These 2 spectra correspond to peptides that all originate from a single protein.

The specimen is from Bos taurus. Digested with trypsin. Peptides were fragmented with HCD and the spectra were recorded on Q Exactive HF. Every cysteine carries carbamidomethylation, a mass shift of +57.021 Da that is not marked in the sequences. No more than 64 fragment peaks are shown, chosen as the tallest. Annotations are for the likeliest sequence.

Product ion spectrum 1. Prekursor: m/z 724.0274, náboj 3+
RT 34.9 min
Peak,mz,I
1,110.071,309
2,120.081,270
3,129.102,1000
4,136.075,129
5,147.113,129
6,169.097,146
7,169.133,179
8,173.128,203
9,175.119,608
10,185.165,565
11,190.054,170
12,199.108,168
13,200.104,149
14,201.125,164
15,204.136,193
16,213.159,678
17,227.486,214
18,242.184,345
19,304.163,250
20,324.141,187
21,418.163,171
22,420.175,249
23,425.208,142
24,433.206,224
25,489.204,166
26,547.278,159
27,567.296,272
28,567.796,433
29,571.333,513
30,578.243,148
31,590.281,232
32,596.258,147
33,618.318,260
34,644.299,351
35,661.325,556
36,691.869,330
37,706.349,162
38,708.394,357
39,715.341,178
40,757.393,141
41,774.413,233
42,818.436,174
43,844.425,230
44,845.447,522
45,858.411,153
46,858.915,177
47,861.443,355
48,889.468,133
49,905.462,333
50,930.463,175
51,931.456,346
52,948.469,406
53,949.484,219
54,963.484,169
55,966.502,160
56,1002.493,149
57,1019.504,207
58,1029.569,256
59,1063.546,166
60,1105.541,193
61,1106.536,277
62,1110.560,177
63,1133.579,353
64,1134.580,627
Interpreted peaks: 175.119 y1, 304.163 y2, 433.206 y3, 590.281 y4, 661.325 y5, 774.413 y6, 861.443 y7, 948.469 y8, 1019.504 y9, 1106.536 y10, 242.184 b2, 571.333 b5, 963.484 b9, 644.299 y5-NH3, 757.393 y6-NH3, 844.425 y7-NH3, 930.463 y8-H2O, 931.456 y8-NH3, 1002.493 y9-NH3, 1133.579 b11-H2O, 567.296 b11-H2O++, 120.081 immonium F
Best candidate: LKPTMSFSATSASSLAR[Deamidated]EER
Assignment confidence: good, 90%
Lower-ranked matches: none in contention

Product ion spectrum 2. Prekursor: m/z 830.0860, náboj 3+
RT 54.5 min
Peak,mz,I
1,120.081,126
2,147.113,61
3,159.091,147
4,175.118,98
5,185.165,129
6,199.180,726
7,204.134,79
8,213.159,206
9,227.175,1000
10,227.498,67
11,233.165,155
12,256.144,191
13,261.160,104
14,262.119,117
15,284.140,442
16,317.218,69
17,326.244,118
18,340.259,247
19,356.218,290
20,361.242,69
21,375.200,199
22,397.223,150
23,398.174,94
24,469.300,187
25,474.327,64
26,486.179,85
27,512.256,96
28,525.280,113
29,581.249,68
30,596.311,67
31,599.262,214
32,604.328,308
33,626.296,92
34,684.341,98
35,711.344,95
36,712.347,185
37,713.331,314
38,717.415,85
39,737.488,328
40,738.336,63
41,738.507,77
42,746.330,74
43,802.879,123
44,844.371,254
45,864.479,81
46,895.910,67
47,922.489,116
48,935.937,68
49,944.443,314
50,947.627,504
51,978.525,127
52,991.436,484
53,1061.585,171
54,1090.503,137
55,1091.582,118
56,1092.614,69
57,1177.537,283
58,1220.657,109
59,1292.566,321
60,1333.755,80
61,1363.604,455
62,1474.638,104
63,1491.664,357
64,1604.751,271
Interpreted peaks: 175.118 y1, 375.200 y3, 512.256 y4, 626.296 y5, 713.331 y6, 844.371 y7, 991.436 y8, 1090.503 y9, 1177.537 y10, 1292.566 y11, 1363.604 y12, 1491.664 y13, 746.330 y13++, 1604.751 y14, 802.879 y14++, 895.910 y15++, 944.443 y16++, 227.175 b2, 340.259 b3, 1474.638 y13-NH3, 935.937 y16-NH3++, 199.180 a2, 233.165 internal LF-CO, 256.144 internal PW-CO, 261.160 internal LF, 262.119 internal FN, 284.140 internal PW, 397.223 internal PWL, 525.280 internal PWLQ, 711.344 internal PWLQAD, 120.081 immonium F, 159.091 immonium W
Best candidate: ILLFNPWLQADSVFMSNHAER
Assignment confidence: firm, 99%
Lower-ranked matches: none in contention

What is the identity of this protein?
Protein-glutamine gamma-glutamyltransferase E (TGM3, A6QP57).

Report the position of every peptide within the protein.
ILLFNPWLQADSVFMSNHAER (131-151), LKPTMSFSATSASSLAREER (458-477).

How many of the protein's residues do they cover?
41 of 691 residues; coverage 6%.